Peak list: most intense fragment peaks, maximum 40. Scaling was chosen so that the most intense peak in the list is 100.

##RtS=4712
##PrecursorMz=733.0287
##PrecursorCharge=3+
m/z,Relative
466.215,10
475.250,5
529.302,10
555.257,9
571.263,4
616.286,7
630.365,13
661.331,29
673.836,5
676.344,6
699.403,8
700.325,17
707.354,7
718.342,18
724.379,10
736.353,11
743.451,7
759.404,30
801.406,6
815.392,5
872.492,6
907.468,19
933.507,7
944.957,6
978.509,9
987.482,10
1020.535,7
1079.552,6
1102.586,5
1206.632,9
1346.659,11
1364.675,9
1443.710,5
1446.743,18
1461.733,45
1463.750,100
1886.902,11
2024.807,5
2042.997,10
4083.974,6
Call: QYLETTPPGMTAFVWEQAK 0.90
Modifications: none
Chemical formula: C101H149N23O30S
Calculated mass: 2196.0561 Da
Precursor error: +3.7 ppm
Measured neutral mass: 2196.064 Da
Residues whose order the peaks leave open: Q1-T6, P8-G9, F13-V14, E16-K19
What each peak is: y4 (475.25); y5 (661.33); y7 (907.47); y8 (978.51); y9 (1079.55); y12 (1364.68); y13 (1461.73); b6 (736.35); b9 (987.48); y12-H2O (1346.66); y12-H2O++ (673.84); y13-H2O (1443.71); y17-NH3++ (944.96); b6-H2O (718.34); b7-H2O (815.39)

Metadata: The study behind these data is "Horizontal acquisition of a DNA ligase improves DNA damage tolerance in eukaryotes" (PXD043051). The sample was taken from Adineta vaga. Recorded for this sample: material: whole animal soluble protein extract. Enzymatic digestion was performed using trypsin. Mass spectrometer used: timsTOF Pro.